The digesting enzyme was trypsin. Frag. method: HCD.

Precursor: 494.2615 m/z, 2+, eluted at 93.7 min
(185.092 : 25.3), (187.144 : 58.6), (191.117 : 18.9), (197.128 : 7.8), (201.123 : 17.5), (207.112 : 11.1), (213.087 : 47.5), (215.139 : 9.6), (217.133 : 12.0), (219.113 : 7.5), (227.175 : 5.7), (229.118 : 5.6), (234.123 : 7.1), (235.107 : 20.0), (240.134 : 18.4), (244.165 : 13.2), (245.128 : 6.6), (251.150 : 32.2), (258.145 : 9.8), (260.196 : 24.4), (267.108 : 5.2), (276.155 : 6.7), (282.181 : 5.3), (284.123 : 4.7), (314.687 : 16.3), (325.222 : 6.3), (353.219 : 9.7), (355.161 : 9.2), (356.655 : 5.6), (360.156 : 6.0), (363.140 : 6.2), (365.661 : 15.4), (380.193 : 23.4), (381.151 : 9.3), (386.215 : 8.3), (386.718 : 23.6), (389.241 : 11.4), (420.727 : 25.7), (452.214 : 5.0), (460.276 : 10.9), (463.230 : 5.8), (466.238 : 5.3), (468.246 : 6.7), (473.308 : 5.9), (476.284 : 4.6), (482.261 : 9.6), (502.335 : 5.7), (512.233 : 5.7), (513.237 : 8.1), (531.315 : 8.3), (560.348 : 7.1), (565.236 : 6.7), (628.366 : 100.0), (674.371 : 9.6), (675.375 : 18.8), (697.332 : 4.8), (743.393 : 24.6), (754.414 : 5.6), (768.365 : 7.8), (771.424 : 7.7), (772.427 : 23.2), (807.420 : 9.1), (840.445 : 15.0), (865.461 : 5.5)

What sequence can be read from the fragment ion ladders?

Given a precursor m/z of 494.2615 and a charge of 2+, the neutral mass equals 986.508 Da.

y-ion series, C-terminus onward, starting at 19.018 (water plus a proton):
y2 276.155: +257.137 = a gap that fits E + K, or R + T (order open)
y3 389.241: +113.086 = L/I
y4 460.276: +71.035 = A
y5 531.315: +71.039 = A
y6 628.366: +97.051 = P
y7 743.393: +115.027 = D
y8 840.445: +97.052 = P
Mass difference, last y ion to MH+: 147.07 = F

Reading from the N-terminal end, the b series starts at a proton (1.007):
b2 245.128: +244.121 = a gap that fits F + P, or L/I + M (order open)
b3 360.156: +115.028 = D

Sequence with mass gaps: FPDPAAL[257.137]. L stands for leucine or isoleucine, which have the same mass.

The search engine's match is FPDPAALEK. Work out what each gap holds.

EK weighs 257.138, for the gap of 257.137.
Calculated mass 986.507 Da; observed 986.508 Da.

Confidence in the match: firm, 99%
Labelled peaks: 217.133 [a2], 240.134 [PAA internal], 245.128 [b2], 258.145 [y2-H2O], 276.155 [y2], 284.123 [DPA internal], 314.687 [y6 2+], 353.219 [PAAL internal], 355.161 [DPAA internal], 360.156 [b3], 389.241 [y3], 420.727 [y8 2+], 452.214 [PDPAA internal], 460.276 [y4], 482.261 [PAALE internal], 531.315 [y5], 628.366 [y6], 743.393 [y7], 840.445 [y8]